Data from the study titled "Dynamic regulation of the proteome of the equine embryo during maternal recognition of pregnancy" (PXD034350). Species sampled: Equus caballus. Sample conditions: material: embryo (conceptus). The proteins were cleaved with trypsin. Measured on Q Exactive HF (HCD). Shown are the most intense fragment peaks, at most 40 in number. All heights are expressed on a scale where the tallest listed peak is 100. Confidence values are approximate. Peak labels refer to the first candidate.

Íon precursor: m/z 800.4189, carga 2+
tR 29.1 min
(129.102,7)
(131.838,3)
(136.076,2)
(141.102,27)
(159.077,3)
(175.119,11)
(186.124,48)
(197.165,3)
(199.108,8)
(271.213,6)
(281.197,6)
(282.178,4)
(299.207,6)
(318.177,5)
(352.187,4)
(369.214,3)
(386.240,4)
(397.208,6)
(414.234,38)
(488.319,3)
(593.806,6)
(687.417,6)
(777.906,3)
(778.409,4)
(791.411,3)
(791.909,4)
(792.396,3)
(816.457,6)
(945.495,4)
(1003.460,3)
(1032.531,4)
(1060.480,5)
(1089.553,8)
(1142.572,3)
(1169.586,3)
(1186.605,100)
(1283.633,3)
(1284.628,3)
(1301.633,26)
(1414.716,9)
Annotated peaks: {"175.119": "y1", "186.124": "b1", "271.213": "a2", "281.197": "b2-18", "282.178": "b2-17", "299.207": "b2", "386.240": "a3", "397.208": "b3-17", "414.234": "b3", "488.319": "y4", "593.806": "y11^2", "687.417": "y6", "791.411": "precursor-18^2", "791.909": "precursor-17^2", "816.457": "y7", "945.495": "y8", "1032.531": "y9", "1089.553": "y10", "1169.586": "y11-17", "1186.605": "y11", "1283.633": "y12-18", "1284.628": "y12-18 13C", "1301.633": "y12", "1414.716": "y13"}
Ranked matches:
- [+57.0215]-KLDPGSEEAQTLVR: strong
Formula: C67H114N20O25; Calculated mass: 1598.8264 Da; Error: -2.0 ppm; Matched intensity: 79%; Bond coverage: 10 of 13; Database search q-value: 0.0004; Precursor neutral mass: 1598.823 Da; Order taken from the database: A9-Q10, T11-V13